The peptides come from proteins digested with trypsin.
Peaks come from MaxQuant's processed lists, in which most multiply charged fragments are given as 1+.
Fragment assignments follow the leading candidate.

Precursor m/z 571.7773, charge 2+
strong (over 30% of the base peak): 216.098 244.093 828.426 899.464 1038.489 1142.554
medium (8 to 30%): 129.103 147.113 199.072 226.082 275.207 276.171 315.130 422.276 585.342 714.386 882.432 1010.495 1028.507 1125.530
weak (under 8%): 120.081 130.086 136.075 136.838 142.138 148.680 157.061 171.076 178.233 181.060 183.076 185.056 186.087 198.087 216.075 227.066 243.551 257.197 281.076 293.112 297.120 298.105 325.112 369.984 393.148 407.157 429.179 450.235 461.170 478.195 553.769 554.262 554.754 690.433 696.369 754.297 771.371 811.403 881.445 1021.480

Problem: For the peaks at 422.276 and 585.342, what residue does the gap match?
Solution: Gap of 163.066 observed, consistent with residue mass 163.063 for tyrosine (Y).

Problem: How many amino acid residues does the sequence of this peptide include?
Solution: Residue count: 9.

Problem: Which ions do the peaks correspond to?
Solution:
  120.081 imm. F
  129.103 y1-H2O
  130.086 y1-NH3
  136.075 imm. Y
  147.113 y1
  186.087 internal AN
  216.098 a2
  226.082 b2-H2O
  227.066 b2-NH3
  244.093 b2
  257.197 y2-H2O
  275.207 y2
  276.171 internal FK
  293.112 internal EY
  297.120 b3-H2O
  298.105 b3-NH3
  315.130 b3
  407.157 internal NEY
  422.276 y3
  450.235 y7++
  478.195 internal ANEY
  585.342 y4
  696.369 y5-H2O
  714.386 y5
  811.403 y6-NH3
  828.426 y6
  881.445 y7-H2O
  882.432 y7-NH3
  899.464 y7
  1010.495 y8-H2O
  1028.507 y8
  1142.554 parent

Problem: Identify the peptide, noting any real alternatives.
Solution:
  NEANEYFKK (99%)

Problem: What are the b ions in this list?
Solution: b2 and b3.

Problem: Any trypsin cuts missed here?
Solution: 1 left uncut: after K8.